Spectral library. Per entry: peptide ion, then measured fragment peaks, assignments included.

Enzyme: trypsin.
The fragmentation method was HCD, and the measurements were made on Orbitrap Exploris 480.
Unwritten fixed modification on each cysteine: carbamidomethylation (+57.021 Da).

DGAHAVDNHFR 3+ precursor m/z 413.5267
110.071 : 100.0 = immonium H
120.080 : 64.1 = immonium F
129.102 : 22.4
130.086 : 6.7
143.117 : 16.2
145.060 : 13.6 = a2
147.112 : 14.1
157.133 : 12.5
171.149 : 32.6
173.055 : 34.9 = b2
173.128 : 21.4
175.118 : 29.1 = y1
177.101 : 7.0
181.108 : 9.3 = internal-AH-CO
191.084 : 6.4
199.144 : 11.0
199.180 : 32.3
201.122 : 7.3
209.103 : 20.8 = internal-AH
219.079 : 7.3
221.128 : 32.9
227.174 : 15.0
230.126 : 28.2 = y3(2+)
266.122 : 6.1 = internal-GAH
270.121 : 27.7
278.633 : 8.6 = y4-NH3(2+)
287.147 : 26.5 = y4(2+)
321.201 : 9.9
322.186 : 43.3 = y2
326.822 : 6.1
332.498 : 10.5 = y8(3+)
353.155 : 9.1 = a4
377.195 : 16.7
381.151 : 13.1 = b4
394.195 : 6.2 = y6(2+)
400.230 : 12.3
423.197 : 7.6 = internal-HAVD
429.713 : 16.4 = y7(2+)
452.186 : 12.9 = b5
459.246 : 13.0 = y3
478.275 : 8.4
495.767 : 8.4
498.242 : 17.9 = y8(2+)
499.299 : 8.0
506.236 : 30.9
531.276 : 14.2
551.255 : 9.5 = b6
561.315 : 7.0
563.282 : 10.2
573.287 : 11.7 = y4
598.366 : 41.0
609.361 : 6.1
625.311 : 14.5
627.278 : 30.2
641.399 : 10.2
653.302 : 8.2
659.369 : 8.0
666.283 : 12.8 = b7
671.289 : 7.2 = y5-NH3
688.313 : 20.0 = y5
726.346 : 18.8
780.328 : 6.5 = b8
787.381 : 11.8 = y6
858.417 : 14.3 = y7
Confidence: confident

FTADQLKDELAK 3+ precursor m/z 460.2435
101.071 : 14.2 = immonium Q
120.081 : 100.0 = immonium F
129.066 : 2.9
129.102 : 21.0 = y1-H2O
130.086 : 9.3 = y1-NH3
136.076 : 6.3
145.097 : 4.4
147.113 : 28.0 = y1
159.077 : 3.4
171.114 : 2.5
173.092 : 5.3
173.128 : 12.3
175.119 : 2.4
176.107 : 15.8
184.072 : 4.7
200.140 : 5.1 = y2-H2O
201.099 : 2.8
201.122 : 14.1 = y2-NH3
212.065 : 5.9
218.150 : 9.8 = y2
221.128 : 17.1 = a2
229.093 : 14.9
242.151 : 3.2
242.188 : 3.5
249.122 : 5.0 = b2
260.196 : 21.7
314.208 : 3.2 = y3-NH3
315.131 : 3.7 = internal-ADQ
342.180 : 2.4
357.249 : 10.9
358.252 : 12.1
359.251 : 7.4
403.231 : 3.8
442.747 : 2.5
474.271 : 4.2
490.194 : 6.8
504.321 : 3.1
505.323 : 7.7
508.201 : 6.9
530.294 : 3.3 = y9(2+)
531.287 : 19.4
565.806 : 10.0 = y10(2+)
575.323 : 3.3
575.348 : 3.2
576.359 : 12.6
577.361 : 17.7
581.335 : 2.6
607.262 : 3.7
616.330 : 11.9 = y11(2+)
619.400 : 3.5
621.331 : 3.4
644.371 : 9.3
680.397 : 4.8
689.443 : 4.7
690.441 : 14.6
703.400 : 7.7 = y6
720.393 : 7.1
755.408 : 3.7
756.422 : 4.0
797.443 : 4.0
814.473 : 4.6
816.484 : 4.3 = y7
819.464 : 3.5
1059.586 : 3.1
Confidence: confident

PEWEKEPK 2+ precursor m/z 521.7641
101.107 : 3.8 = immonium K
102.055 : 4.6 = immonium E
110.071 : 7.0
120.081 : 8.4
129.102 : 39.5 = y1-H2O
130.086 : 6.8 = y1-NH3
136.075 : 4.3
141.102 : 7.3
143.118 : 16.1
147.113 : 23.8 = y1
157.134 : 3.5
159.091 : 9.6 = immonium W
169.097 : 6.6
171.113 : 15.0
175.118 : 10.5
199.107 : 69.2 = a2
218.150 : 5.5
226.154 : 15.4 = y2-H2O
227.102 : 76.8 = b2
240.133 : 6.1
242.149 : 7.0 = y4-H2O(2+)
244.165 : 92.7 = y2
294.179 : 7.9
299.063 : 4.0
301.060 : 4.7
316.128 : 7.2 = internal-EW
355.197 : 11.9 = y3-H2O
373.208 : 5.7 = y3
408.715 : 3.6 = y6(2+)
413.180 : 10.3 = b3
444.222 : 6.2 = internal-WEK
448.708 : 4.0 = b7(2+)
464.230 : 9.3 = y7-H2O(2+)
473.236 : 5.6 = y7(2+)
486.260 : 5.2
501.303 : 14.7 = y4
503.274 : 7.6
503.754 : 4.5
504.258 : 11.3
512.757 : 8.4 = precursor-H2O(2+)
513.250 : 6.3 = precursor-NH3(2+)
542.222 : 11.7 = b4
555.258 : 6.2
573.265 : 28.4 = internal-EWEK
602.354 : 6.3
630.345 : 18.2 = y5
670.316 : 9.1 = b5
684.297 : 5.9
702.307 : 10.5
730.418 : 4.6
781.347 : 24.3 = b6-H2O
798.411 : 4.5 = y6-H2O
799.362 : 31.7 = b6
801.451 : 7.2
816.423 : 100.0 = y6
829.513 : 5.2
872.480 : 14.2
874.464 : 7.7
885.428 : 5.5
896.425 : 3.7
927.451 : 6.8 = y7-H2O
930.568 : 4.6
943.522 : 6.0
945.466 : 47.4 = y7
Confidence: confident